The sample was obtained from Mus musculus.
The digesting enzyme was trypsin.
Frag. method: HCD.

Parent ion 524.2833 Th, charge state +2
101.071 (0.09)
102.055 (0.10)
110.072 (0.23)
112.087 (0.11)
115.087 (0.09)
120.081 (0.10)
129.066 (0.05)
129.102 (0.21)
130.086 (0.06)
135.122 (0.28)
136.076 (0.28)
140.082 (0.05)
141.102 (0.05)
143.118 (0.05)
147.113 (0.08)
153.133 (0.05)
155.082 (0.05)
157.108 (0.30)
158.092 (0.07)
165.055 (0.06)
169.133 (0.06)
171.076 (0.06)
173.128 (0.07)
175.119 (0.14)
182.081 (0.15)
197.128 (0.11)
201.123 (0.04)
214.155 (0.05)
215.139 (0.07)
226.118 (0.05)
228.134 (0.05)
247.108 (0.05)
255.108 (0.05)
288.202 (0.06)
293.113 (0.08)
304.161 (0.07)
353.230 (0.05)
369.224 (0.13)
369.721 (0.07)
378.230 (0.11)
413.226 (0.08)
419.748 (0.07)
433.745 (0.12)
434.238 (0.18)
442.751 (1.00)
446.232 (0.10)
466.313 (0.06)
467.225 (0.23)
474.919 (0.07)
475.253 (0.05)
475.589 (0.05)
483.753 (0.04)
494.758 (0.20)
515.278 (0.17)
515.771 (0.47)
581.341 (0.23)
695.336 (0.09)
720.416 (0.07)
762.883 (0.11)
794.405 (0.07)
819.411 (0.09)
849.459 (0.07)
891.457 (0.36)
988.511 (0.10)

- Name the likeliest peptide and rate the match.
  RPVLDREY 0.99

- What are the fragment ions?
  y1 (182.081) | y3 (467.225) | y5 (695.336) | y6 (794.405) | y7 (891.457) | y7 2+ (446.232) | b3 (353.230) | b4 (466.313) | b5 (581.341) | b6 2+ (369.224) | b7 2+ (433.745) | y2-H2O (293.113) | b6-NH3 (720.416) | b7-NH3 (849.459) | parent-H2O 2+ (515.278) | parent-NH3 2+ (515.771) | E immonium (102.055) | R-NH3 immonium (112.087) | Y immonium (136.076)

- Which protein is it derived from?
  Amine oxidase [copper-containing] 3 (Aoc3, O70423), residues 169 to 176.

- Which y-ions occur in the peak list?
  y1, y3, y5, y6 and y7.

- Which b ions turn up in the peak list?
  b3, b4, b5, b6 and b7.

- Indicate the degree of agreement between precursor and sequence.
  The expected m/z is 524.2827, making the error +1.1 ppm.